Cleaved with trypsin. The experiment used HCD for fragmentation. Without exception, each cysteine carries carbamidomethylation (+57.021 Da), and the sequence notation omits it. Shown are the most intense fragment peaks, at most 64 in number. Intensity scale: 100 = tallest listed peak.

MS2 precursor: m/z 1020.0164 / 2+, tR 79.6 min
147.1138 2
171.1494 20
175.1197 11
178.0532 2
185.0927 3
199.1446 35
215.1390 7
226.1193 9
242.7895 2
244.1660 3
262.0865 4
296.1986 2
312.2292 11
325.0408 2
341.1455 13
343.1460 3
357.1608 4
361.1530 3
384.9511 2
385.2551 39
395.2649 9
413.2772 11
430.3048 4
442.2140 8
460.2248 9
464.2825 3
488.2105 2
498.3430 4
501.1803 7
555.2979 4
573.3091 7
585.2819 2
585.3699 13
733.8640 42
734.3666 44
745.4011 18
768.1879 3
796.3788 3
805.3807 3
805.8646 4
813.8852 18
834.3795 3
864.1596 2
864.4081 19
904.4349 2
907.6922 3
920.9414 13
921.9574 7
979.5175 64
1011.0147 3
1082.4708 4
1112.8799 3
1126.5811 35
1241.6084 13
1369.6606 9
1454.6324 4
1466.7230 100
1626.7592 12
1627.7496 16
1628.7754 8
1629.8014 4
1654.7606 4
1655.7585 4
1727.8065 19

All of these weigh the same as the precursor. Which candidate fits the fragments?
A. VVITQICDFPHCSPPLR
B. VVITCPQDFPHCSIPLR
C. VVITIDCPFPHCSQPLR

B (VVITCPQDFPHCSIPLR).

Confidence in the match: very strong, 99%
Identified fragments:
- y1, 175.12
- y3, 385.26
- y4, 498.34
- y5, 585.37
- y6, 745.40
- y8, 979.52
- y9, 1126.58
- y10, 1241.61
- y11, 1369.66
- y12, 1466.72
- y12^2, 733.86
- y13, 1626.76
- y13^2, 813.89
- y14, 1727.81
- y14^2, 864.41
- y15^2, 920.94
- b2, 199.14
- b3, 312.23
- b4, 413.28
- b5, 573.31
- b12, 1454.63
- b14, 1654.76
- y13-NH3^2, 805.38
- b4-H2O, 395.26
- b5-H2O, 555.30
- a2, 171.15
- precursor-H2O^2, 1011.01
- int IT, 215.14
- int PQ, 226.12
- int TC, 262.09
- int PQD, 341.15
- int CSI-H2O, 343.15
- int CSI, 361.15
- int CPQD, 501.18
- y12^2 isotope, 734.37
- y13 isotope, 1627.75
- b14 isotope, 1655.76